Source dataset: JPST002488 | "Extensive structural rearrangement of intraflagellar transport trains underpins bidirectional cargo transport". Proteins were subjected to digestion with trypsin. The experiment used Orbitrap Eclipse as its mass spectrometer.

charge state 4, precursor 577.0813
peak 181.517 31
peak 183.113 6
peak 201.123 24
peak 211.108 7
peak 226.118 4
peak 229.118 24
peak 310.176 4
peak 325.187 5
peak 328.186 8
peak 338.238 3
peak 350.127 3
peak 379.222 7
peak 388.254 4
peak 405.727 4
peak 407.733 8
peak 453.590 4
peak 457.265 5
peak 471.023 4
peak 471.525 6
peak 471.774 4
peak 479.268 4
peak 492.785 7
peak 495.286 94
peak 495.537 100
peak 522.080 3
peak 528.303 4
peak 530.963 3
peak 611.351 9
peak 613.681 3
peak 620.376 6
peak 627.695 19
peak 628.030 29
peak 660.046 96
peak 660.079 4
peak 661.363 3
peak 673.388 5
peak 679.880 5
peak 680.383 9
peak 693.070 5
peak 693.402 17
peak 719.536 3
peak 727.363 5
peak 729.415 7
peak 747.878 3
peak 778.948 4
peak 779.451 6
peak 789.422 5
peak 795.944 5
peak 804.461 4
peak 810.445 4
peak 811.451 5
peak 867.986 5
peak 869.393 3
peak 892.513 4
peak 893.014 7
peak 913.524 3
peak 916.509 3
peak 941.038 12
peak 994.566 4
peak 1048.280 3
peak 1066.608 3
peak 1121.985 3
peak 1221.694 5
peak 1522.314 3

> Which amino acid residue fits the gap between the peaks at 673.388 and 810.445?
Gap of 137.057 observed, consistent with residue mass 137.059 for histidine (H).

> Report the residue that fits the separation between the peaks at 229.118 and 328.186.
A residue mass of 99.068, that of valine (V), matches the observed gap of 99.068.

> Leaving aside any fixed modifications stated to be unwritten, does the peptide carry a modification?
No, nothing to report.

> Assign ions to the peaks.
a2+	201.123
b2-H2O+	211.108
internal PGA	226.118
b2+	229.118
b3-H2O+	310.176
internal PGAV	325.187
b3+	328.186
y3+	388.254
y7++	405.727
y13+++	453.590
y20++++	495.286
y20++++ 13C	495.537
y12++	611.351
y19+++	627.695
y19+++ 13C	628.030
y20+++	660.046
y6+	673.388
y13++	679.880
y21+++	693.070
y14++	729.415
y15++	778.948
y15++ 13C	779.451
y7+	810.445
y18++	892.513
y18++ 13C	893.014
y19++	941.038
y9+	994.566
b11-H2O+	1066.608
y12+	1221.694

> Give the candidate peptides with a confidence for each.
EVVPPGAVVVHGVAALHEGVLQK, probability 99%